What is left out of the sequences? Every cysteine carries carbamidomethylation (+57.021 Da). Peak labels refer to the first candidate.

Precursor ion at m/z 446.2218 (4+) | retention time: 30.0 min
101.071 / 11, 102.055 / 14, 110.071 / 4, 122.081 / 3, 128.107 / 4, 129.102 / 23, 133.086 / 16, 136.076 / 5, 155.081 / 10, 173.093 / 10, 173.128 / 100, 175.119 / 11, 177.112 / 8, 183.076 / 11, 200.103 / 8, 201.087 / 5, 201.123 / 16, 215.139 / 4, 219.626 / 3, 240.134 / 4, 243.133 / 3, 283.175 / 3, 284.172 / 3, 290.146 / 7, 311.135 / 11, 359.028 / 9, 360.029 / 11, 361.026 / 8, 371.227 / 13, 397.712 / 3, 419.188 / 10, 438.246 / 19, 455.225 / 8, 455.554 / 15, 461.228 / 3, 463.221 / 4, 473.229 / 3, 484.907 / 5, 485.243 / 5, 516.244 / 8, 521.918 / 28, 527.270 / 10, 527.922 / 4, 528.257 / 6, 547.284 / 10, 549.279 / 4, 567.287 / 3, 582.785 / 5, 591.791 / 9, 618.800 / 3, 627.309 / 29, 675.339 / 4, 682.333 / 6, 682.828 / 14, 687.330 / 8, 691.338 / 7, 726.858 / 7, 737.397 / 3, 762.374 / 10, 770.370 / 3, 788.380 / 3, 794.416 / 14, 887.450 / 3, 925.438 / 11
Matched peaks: y1 +R at 175.119, y2 +D at 290.146, y3 +E at 419.188, y4 +K at 547.284, y5 +Q at 675.339, y6 +S at 762.374, y7 +Y at 925.438, y7++ at 463.221, y8++ +K at 527.270, y9++ +E at 591.791, y10++ +A at 627.309, y11++ +Q at 691.338, y11+++ at 461.228, y12++ +A at 726.858, y12+++ at 484.907, y13+++ +E at 527.922, b2 +SL at 201.123, y9-H2O++ at 582.785, y10-NH3++ at 618.800, y11-NH3++ at 682.828, a2 at 173.128, int EA-CO at 173.093, int EA-H2O at 183.076, int AQ at 200.103, int EA at 201.087, int LE-CO at 215.139, int LE at 243.133, imm. Q at 101.071, imm. E at 102.055, imm. Y at 136.076, y12+++ iso1 at 485.243, y13+++ iso1 at 528.257
Call: SLEAQAEKYSQKEDR
How sure: confident, 99%
Mods: none | Elemental formula: C74H120N22O29 | Precursor mass error: -0.6 ppm | Bond coverage: 13 of 14 | Source protein: Tropomyosin alpha-1 chain (TPM1, P09493) | Protein's organism: Homo sapiens | Residues the ladder does not order: S1-L2

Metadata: Material from Homo sapiens was analysed. Recorded for this sample: run type: fraction series; material: ureter tissue; clinical group: healthy; extract: whole tissue protein extract, OFFGel isoelectric focusing prefractionation, tryptic digest; method: Q Exactive, 120 min reversed-phase gradient, DDA; fraction: OFFGel fraction 2. The digestion used trypsin. Tandem mass spectra were obtained by HCD.